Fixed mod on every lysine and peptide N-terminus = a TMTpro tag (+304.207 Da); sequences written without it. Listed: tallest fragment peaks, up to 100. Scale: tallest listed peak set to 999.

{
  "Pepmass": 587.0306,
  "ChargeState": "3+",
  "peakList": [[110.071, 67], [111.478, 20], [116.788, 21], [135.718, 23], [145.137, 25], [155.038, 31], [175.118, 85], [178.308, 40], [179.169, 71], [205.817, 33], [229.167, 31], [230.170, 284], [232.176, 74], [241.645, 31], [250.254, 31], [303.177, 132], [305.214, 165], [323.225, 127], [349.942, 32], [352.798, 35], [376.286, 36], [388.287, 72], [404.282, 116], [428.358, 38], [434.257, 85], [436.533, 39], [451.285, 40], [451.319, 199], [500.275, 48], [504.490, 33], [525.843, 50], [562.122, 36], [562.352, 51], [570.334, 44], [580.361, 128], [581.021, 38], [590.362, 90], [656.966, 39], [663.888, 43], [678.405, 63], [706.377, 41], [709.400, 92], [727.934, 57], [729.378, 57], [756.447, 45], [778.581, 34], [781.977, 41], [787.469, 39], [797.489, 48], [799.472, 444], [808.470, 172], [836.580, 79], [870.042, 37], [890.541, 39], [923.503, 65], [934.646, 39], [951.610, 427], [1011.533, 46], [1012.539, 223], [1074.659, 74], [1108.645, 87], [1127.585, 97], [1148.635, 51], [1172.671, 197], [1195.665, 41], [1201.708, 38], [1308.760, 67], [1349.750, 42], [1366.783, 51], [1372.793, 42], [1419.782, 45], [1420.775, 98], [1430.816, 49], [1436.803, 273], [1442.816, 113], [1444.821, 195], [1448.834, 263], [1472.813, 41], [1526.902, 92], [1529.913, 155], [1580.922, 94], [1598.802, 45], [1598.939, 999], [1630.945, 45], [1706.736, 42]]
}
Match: VKDVEEK
Estimated probability: 99%
Alternative assignments: nothing close
Modifications: only the fixed ones
Calculated monoisotopic mass: 1758.0709 Da
Precursor mass error: -0.5 ppm
Share of listed intensity explained: 23%
Backbone bonds with an ion: 6 of 6
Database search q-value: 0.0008
Protein match: Choline-phosphate cytidylyltransferase A (Pcyt1a, P49586)
Protein positions: 253-259
Organism: Mus musculus
What each peak is:
m/z 951.610: b3
m/z 451.319: y1
m/z 808.470: y4
m/z 305.214: intact tag
m/z 580.361: y2
m/z 404.282: b1
m/z 709.400: y3
m/z 590.362: b5^2
m/z 836.580: b2
m/z 1308.760: b6
m/z 923.503: y5
m/z 678.405: y6^2
m/z 562.352: y2-H2O
m/z 525.843: b4^2
m/z 581.021: precursor-H2O^3
m/z 376.286: a1

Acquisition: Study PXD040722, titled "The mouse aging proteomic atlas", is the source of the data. The sample is from Mus musculus. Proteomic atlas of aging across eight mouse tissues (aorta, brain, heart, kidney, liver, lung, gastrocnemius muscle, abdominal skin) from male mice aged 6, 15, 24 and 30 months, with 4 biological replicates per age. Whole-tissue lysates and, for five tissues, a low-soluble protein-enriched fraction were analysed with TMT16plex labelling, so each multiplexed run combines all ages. Sample conditions: strain: C57BL/6J; genotype: wild type; mixed in run: ages 6, 15, 24 and 30 months. Proteins were proteolysed with trypsin. The measurements were made on Orbitrap Fusion Lumos.